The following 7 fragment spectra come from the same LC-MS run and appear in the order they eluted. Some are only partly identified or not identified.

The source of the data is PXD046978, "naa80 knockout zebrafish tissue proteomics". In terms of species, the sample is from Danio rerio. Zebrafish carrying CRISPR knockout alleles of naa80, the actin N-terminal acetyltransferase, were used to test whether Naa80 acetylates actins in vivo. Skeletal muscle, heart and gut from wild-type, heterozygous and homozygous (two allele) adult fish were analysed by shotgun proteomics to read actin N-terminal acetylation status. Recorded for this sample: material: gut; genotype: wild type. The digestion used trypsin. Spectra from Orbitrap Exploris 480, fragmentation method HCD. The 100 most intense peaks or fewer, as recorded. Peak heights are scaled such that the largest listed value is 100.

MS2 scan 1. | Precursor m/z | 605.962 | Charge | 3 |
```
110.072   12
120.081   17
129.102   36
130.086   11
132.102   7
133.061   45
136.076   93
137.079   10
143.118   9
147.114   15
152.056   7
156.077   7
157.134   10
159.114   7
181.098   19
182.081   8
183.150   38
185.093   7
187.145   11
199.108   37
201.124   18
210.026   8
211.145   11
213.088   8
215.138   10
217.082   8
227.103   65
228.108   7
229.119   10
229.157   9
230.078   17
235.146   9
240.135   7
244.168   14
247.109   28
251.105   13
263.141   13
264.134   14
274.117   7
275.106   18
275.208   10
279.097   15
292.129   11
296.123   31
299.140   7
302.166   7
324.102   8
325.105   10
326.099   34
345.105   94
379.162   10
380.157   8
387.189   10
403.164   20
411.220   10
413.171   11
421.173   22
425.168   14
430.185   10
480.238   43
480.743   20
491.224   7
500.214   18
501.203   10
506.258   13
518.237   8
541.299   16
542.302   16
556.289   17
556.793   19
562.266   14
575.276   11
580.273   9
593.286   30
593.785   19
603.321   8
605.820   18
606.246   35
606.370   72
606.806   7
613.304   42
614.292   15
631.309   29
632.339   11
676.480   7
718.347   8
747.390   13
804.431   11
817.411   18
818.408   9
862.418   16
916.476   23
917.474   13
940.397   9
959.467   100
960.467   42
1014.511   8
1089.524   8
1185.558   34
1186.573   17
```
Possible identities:
  QYEPIPEPDDVEEKK, high, 98%
Theoretical neutral mass: 1814.8574 Da | Intensity explained: 37% | Observed mass: 1814.864 Da
Peak identities: 129.10: y_1-H2O; 130.09: y_1-NH3; 136.08: imm(Y); 137.08: imm(Y) M+1; 147.11: y_1; 264.13: a_2; 274.12: b_2-H2O; 275.11: b_2-NH3; 275.21: y_2; 292.13: b_2; 387.19: int EEK; 403.16: b_3-H2O; 421.17: b_3; 480.24: y_8++; 480.74: y_8++ M+1; 500.21: b_4-H2O; 501.20: b_4-NH3; 593.29: y_10++; 593.79: y_10++ M+1; 613.30: b_5-H2O; 631.31: b_5; 747.39: y_6; 862.42: y_7; 959.47: y_8; 960.47: y_8 M+1; 1185.56: y_10

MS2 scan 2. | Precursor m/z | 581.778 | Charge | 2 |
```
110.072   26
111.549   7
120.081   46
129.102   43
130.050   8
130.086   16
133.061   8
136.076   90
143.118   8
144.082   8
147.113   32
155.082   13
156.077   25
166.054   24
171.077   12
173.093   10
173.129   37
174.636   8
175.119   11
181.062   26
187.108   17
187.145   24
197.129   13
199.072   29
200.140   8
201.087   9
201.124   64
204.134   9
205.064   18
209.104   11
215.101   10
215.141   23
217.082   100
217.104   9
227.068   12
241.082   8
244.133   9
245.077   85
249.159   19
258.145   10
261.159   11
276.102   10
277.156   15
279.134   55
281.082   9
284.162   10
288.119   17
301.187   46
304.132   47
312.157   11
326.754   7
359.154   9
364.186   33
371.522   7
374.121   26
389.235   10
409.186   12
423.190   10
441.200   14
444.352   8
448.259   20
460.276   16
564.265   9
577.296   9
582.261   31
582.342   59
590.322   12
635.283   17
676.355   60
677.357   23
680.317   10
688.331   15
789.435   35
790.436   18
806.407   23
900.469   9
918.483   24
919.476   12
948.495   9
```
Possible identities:
  DEELSEALEK, fairly high, 90%
Theoretical neutral mass: 1161.5401 Da | Intensity explained: 31% | Observed mass: 1161.541 Da
Peak identities: 129.10: y_1-H2O; 130.09: y_1-NH3; 147.11: y_1; 217.08: a_2; 227.07: b_2-H2O; 245.08: b_2; 258.15: y_2-H2O; 288.12: int SEA; 374.12: b_3; 389.24: y_3; 460.28: y_4; 676.36: y_6; 677.36: y_6 M+1; 789.44: y_7; 790.44: y_7 M+1; 900.47: y_8-H2O; 918.48: y_8

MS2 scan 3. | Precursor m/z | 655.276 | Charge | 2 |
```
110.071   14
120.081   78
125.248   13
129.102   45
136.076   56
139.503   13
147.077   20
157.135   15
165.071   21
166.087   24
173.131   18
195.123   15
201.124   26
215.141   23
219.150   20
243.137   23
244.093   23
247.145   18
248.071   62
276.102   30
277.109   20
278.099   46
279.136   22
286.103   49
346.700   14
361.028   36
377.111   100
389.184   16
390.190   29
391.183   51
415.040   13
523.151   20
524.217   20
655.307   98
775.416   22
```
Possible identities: not identified
Observed mass: 1308.537 Da

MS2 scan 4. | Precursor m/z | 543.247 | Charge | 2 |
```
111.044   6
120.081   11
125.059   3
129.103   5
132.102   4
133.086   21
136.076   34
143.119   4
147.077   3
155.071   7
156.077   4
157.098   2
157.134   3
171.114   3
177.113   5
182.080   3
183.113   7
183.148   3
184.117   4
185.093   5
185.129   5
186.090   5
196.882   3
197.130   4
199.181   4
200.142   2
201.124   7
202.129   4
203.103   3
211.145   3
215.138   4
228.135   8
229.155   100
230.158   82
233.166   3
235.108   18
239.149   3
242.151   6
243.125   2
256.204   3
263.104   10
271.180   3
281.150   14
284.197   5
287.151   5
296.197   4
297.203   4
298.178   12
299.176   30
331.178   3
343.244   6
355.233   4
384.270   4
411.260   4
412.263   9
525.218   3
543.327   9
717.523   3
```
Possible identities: no peptide assigned
Observed mass: 1084.479 Da

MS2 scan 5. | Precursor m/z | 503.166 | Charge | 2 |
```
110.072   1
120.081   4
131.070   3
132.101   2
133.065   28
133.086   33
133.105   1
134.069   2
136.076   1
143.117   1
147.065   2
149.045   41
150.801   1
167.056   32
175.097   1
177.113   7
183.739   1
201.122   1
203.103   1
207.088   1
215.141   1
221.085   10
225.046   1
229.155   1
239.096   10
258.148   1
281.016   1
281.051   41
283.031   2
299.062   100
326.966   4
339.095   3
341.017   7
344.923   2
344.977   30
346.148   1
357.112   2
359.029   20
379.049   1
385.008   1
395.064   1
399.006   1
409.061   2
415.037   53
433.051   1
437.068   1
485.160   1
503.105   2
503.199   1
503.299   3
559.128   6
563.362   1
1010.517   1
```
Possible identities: unassigned
Observed mass: 1004.317 Da

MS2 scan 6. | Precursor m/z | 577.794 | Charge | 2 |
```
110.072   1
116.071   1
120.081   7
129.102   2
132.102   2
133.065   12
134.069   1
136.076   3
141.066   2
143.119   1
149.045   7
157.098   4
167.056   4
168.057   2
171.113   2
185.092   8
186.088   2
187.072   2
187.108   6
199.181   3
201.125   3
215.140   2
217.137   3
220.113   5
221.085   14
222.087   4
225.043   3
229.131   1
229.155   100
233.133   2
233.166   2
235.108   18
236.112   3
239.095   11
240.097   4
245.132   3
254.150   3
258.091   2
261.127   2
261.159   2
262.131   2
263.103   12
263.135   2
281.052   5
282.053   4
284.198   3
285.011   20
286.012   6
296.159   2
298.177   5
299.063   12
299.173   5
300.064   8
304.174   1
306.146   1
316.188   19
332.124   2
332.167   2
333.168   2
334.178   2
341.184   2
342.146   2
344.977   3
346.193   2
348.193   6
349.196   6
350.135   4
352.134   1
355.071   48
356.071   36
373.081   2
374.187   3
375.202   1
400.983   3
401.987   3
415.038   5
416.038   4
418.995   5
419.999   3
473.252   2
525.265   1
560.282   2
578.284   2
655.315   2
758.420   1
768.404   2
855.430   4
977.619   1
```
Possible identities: unidentified
Observed mass: 1153.573 Da

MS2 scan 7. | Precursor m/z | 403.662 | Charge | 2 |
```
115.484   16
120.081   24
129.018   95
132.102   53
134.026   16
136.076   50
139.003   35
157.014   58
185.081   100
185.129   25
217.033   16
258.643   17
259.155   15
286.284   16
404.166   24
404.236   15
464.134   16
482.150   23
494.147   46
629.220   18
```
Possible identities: no reliable match
Observed mass: 805.309 Da